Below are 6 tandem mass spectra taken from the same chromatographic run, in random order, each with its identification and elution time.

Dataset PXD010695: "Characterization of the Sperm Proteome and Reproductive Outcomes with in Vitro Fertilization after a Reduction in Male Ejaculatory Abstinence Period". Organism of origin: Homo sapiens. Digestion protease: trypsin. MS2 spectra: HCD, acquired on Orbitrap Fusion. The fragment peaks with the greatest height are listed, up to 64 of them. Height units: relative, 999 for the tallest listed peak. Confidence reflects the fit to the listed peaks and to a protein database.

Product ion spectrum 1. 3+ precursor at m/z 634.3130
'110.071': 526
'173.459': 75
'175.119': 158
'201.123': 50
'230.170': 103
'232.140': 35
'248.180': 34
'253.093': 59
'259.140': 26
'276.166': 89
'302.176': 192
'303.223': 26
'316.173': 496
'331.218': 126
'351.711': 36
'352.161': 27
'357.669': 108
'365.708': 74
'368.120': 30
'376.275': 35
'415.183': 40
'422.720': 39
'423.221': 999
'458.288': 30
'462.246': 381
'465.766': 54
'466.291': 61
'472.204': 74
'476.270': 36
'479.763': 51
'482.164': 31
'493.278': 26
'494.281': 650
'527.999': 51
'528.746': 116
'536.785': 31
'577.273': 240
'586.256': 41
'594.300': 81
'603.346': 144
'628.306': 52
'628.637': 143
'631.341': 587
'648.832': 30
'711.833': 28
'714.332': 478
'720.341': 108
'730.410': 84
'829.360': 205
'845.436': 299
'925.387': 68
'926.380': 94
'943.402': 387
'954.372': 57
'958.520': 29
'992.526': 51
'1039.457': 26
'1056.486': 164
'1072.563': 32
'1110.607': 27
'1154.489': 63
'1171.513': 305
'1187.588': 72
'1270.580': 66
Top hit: [TMT6plex]-TYHVDINDHDWTR (0.99)
Ions assigned: [(175.119, "y_1"), (276.166, "y_2"), (462.246, "y_3"), (577.273, "y_4"), (714.332, "y_5"), (357.669, "y_5²⁺"), (829.360, "y_6"), (415.183, "y_6²⁺"), (943.402, "y_7"), (472.204, "y_7²⁺"), (1056.486, "y_8"), (528.746, "y_8²⁺"), (1171.513, "y_9"), (586.256, "y_9²⁺"), (1270.580, "y_10"), (331.218, "b_1"), (494.281, "b_2"), (631.341, "b_3"), (316.173, "b_3²⁺"), (730.410, "b_4"), (365.708, "b_4²⁺"), (845.436, "b_5"), (423.221, "b_5²⁺"), (958.520, "b_6"), (479.763, "b_6²⁺"), (1072.563, "b_7"), (536.785, "b_7²⁺"), (1187.588, "b_8"), (594.300, "b_8²⁺"), (720.341, "b_10²⁺"), (259.140, "y_2-NH3"), (925.387, "y_7-H2O"), (926.380, "y_7-NH3"), (1039.457, "y_8-NH3"), (1154.489, "y_9-NH3"), (476.270, "b_2-H2O"), (711.833, "b_10-NH3²⁺"), (303.223, "a_1"), (466.291, "a_2"), (603.346, "a_3"), (628.306, "precursor-H2O³⁺"), (628.637, "precursor-NH3³⁺"), (253.093, "internal DH"), (352.161, "internal HVD"), (368.120, "internal DHD"), (482.164, "internal NDHD"), (110.071, "Imm-H"), (230.170, "whole tag")]
Retention time: 20.1 min

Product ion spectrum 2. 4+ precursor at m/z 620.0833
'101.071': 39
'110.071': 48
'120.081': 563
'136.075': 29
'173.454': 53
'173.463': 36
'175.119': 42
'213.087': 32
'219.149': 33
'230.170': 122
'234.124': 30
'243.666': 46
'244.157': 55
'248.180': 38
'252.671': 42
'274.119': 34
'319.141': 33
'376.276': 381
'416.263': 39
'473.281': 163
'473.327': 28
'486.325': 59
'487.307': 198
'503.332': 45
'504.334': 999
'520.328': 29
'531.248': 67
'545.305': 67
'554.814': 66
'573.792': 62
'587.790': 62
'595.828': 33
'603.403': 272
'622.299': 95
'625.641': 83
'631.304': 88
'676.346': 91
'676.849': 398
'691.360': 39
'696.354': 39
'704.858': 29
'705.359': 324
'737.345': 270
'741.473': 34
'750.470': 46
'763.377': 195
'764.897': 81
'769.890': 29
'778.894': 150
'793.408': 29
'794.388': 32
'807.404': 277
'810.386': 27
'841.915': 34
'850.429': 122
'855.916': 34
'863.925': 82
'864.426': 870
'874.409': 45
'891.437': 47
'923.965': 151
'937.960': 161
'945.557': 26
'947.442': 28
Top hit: [TMT6plex]-GWK[TMT6plex]DYEN[Deamidated]GFGNFVQK[TMT6plex] (0.95)
Ions assigned: [(376.276, "y_1"), (504.334, "y_2"), (252.671, "y_2²⁺"), (603.403, "y_3"), (750.470, "y_4"), (945.557, "b_4"), (473.281, "b_4²⁺"), (554.814, "b_5²⁺"), (676.849, "b_7²⁺"), (705.359, "b_8²⁺"), (778.894, "b_9²⁺"), (807.404, "b_10²⁺"), (864.426, "b_11²⁺"), (937.960, "b_12²⁺"), (486.325, "y_2-H2O"), (487.307, "y_2-NH3"), (244.157, "y_2-NH3²⁺"), (676.346, "y_10-H2O²⁺"), (696.354, "b_8-H2O²⁺"), (769.890, "b_9-H2O²⁺"), (855.916, "b_11-NH3²⁺"), (319.141, "internal FGN"), (101.071, "Imm-Q"), (120.081, "Imm-F"), (136.075, "Imm-Y"), (230.170, "whole tag")]
Retention time: 28.7 min

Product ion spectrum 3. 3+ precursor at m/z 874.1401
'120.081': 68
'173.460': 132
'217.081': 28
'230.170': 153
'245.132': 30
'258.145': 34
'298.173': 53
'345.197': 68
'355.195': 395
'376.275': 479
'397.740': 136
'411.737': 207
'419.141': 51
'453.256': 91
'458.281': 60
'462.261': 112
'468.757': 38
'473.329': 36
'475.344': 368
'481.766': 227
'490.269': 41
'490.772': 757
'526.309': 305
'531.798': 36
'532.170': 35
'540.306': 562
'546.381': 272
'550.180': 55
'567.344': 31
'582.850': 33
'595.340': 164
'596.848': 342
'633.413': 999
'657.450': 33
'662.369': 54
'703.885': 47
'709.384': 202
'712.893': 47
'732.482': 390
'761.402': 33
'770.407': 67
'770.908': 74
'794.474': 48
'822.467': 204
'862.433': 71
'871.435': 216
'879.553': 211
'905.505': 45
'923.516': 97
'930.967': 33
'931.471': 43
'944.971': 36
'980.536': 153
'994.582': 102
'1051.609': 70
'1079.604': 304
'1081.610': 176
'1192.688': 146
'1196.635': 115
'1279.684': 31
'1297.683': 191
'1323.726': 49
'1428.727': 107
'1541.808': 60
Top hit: [TMT6plex]-N[Deamidated]LHNITGVLMTDSDFVSAVK[TMT6plex] (0.99)
Ions assigned: [(376.275, "y_1"), (475.344, "y_2"), (546.381, "y_3"), (633.413, "y_4"), (732.482, "y_5"), (879.553, "y_6"), (994.582, "y_7"), (1081.610, "y_8"), (1196.635, "y_9"), (1297.683, "y_10"), (1428.727, "y_11"), (1541.808, "y_12"), (345.197, "b_1"), (458.281, "b_2"), (595.340, "b_3"), (298.173, "b_3²⁺"), (709.384, "b_4"), (355.195, "b_4²⁺"), (822.467, "b_5"), (411.737, "b_5²⁺"), (923.516, "b_6"), (462.261, "b_6²⁺"), (980.536, "b_7"), (490.772, "b_7²⁺"), (1079.604, "b_8"), (540.306, "b_8²⁺"), (1192.688, "b_9"), (596.848, "b_9²⁺"), (1323.726, "b_10"), (662.369, "b_10²⁺"), (712.893, "b_11²⁺"), (770.407, "b_12²⁺"), (871.435, "b_14²⁺"), (944.971, "b_15²⁺"), (1279.684, "y_10-H2O"), (905.505, "b_6-H2O"), (453.256, "b_6-H2O²⁺"), (481.766, "b_7-H2O²⁺"), (531.798, "b_8-NH3²⁺"), (703.885, "b_11-H2O²⁺"), (761.402, "b_12-H2O²⁺"), (862.433, "b_14-H2O²⁺"), (567.344, "a_3"), (794.474, "a_5"), (1051.609, "a_8"), (217.081, "internal TD"), (245.132, "internal LM"), (258.145, "internal TGV"), (419.141, "internal TDSD"), (120.081, "Imm-F"), (230.170, "whole tag"), (770.908, "b_12²⁺+i")]
Retention time: 33.3 min

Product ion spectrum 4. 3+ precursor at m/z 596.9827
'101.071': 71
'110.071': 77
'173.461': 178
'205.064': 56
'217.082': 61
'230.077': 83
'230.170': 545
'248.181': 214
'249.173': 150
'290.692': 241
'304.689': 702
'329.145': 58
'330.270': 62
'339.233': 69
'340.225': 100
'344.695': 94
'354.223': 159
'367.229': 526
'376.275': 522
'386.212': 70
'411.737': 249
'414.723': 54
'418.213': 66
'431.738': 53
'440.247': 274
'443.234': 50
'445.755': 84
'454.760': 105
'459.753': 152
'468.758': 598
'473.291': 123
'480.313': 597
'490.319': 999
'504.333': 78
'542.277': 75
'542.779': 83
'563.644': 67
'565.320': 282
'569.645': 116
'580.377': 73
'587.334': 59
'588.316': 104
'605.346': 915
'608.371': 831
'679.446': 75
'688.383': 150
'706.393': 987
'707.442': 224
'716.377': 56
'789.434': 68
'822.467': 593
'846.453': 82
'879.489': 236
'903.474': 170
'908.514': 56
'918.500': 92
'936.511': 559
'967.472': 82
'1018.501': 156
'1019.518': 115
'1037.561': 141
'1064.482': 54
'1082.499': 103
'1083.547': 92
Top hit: [TMT6plex]-HLQVDGGM[Oxidation]TN[Deamidated]NK[TMT6plex] (0.99)
Ions assigned: [(376.275, "y_1"), (490.319, "y_2"), (605.346, "y_3"), (706.393, "y_4"), (967.472, "y_7"), (1082.499, "y_8"), (367.229, "b_1"), (480.313, "b_2"), (608.371, "b_3"), (304.689, "b_3²⁺"), (707.442, "b_4"), (354.223, "b_4²⁺"), (822.467, "b_5"), (411.737, "b_5²⁺"), (879.489, "b_6"), (440.247, "b_6²⁺"), (936.511, "b_7"), (468.758, "b_7²⁺"), (1083.547, "b_8"), (542.277, "b_8²⁺"), (473.291, "y_2-NH3"), (587.334, "y_3-H2O"), (588.316, "y_3-NH3"), (688.383, "y_4-H2O"), (344.695, "y_4-H2O²⁺"), (789.434, "y_5-CH4SO"), (418.213, "y_5-H2O²⁺"), (846.453, "y_6-CH4SO"), (903.474, "y_7-CH4SO"), (1018.501, "y_8-CH4SO"), (1064.482, "y_8-H2O"), (431.738, "b_6-NH3²⁺"), (918.500, "b_7-H2O"), (459.753, "b_7-H2O²⁺"), (339.233, "a_1"), (580.377, "a_3"), (679.446, "a_4"), (908.514, "a_7"), (205.064, "internal GM[Oxidation]"), (217.082, "internal TN[Deamidated]"), (230.077, "internal N[Deamidated]N"), (329.145, "internal VDGG"), (101.071, "Imm-Q"), (110.071, "Imm-H"), (230.170, "whole tag"), (542.779, "b_8²⁺+i")]
Retention time: 14.5 min

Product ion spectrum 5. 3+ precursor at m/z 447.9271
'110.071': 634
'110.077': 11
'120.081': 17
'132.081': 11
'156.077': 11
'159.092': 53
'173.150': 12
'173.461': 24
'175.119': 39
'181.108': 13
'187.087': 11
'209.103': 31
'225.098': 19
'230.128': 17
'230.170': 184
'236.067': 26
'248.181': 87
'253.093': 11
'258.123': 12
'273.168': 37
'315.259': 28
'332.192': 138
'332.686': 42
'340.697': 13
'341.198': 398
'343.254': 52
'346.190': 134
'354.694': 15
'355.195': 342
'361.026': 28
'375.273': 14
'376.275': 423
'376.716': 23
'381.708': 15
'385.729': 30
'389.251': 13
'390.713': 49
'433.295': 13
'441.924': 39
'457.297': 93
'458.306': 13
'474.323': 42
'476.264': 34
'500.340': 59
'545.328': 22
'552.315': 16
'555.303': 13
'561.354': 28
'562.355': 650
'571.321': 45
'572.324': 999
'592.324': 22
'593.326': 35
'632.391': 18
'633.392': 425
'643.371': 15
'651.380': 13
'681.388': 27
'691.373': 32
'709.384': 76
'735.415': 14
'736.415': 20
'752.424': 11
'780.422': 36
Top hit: [TMT6plex]-INN[Deamidated]HAWK[TMT6plex] (0.98)
Ions assigned: [(376.275, "y_1"), (562.355, "y_2"), (633.392, "y_3"), (385.729, "y_4²⁺"), (343.254, "b_1"), (457.297, "b_2"), (572.324, "b_3"), (709.384, "b_4"), (355.195, "b_4²⁺"), (780.422, "b_5"), (390.713, "b_5²⁺"), (545.328, "y_2-NH3"), (273.168, "y_2-NH3²⁺"), (555.303, "b_3-NH3"), (691.373, "b_4-H2O"), (346.190, "b_4-H2O²⁺"), (381.708, "b_5-H2O²⁺"), (315.259, "a_1"), (681.388, "a_4"), (752.424, "a_5"), (441.924, "precursor-H2O³⁺"), (181.108, "internal HA-CO"), (209.103, "internal HA"), (225.098, "internal N[Deamidated]H-CO"), (230.128, "internal AW-CO"), (253.093, "internal N[Deamidated]H"), (258.123, "internal AW"), (110.071, "Imm-H"), (159.092, "Imm-W"), (230.170, "whole tag")]
Retention time: 18.3 min

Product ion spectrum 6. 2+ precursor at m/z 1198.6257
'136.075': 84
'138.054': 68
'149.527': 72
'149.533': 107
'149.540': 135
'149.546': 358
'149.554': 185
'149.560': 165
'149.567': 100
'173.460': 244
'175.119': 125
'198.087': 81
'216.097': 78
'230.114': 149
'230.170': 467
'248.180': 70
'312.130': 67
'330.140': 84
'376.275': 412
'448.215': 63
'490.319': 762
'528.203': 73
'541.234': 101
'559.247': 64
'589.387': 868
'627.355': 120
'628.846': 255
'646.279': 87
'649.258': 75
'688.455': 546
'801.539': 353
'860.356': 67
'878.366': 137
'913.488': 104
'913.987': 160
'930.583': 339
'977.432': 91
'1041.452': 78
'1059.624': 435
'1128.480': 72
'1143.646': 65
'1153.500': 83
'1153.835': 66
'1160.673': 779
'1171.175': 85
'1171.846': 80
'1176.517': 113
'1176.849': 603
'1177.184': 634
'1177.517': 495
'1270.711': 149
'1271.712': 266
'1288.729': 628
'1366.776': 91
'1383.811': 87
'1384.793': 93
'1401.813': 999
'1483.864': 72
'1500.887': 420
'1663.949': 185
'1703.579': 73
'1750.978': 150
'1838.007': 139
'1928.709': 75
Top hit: TQGGSQSSYVLQTEELVVNK[TMT6plex] (0.99)
Ions assigned: [(376.275, "y_1"), (490.319, "y_2"), (589.387, "y_3"), (688.455, "y_4"), (801.539, "y_5"), (930.583, "y_6"), (1059.624, "y_7"), (1160.673, "y_8"), (1288.729, "y_9"), (1401.813, "y_10"), (1500.887, "y_11"), (1663.949, "y_12"), (1750.978, "y_13"), (1838.007, "y_14"), (230.114, "b_2"), (559.247, "b_6"), (646.279, "b_7"), (1143.646, "y_8-NH3"), (1270.711, "y_9-H2O"), (1271.712, "y_9-NH3"), (1383.811, "y_10-H2O"), (1384.793, "y_10-NH3"), (1483.864, "y_11-NH3"), (541.234, "b_6-H2O"), (878.366, "b_9-H2O"), (977.432, "b_10-H2O"), (198.087, "internal SQ-H2O"), (216.097, "internal SQ"), (330.140, "internal QGGS"), (136.075, "Imm-Y"), (230.170, "whole tag")]
Retention time: 29.5 min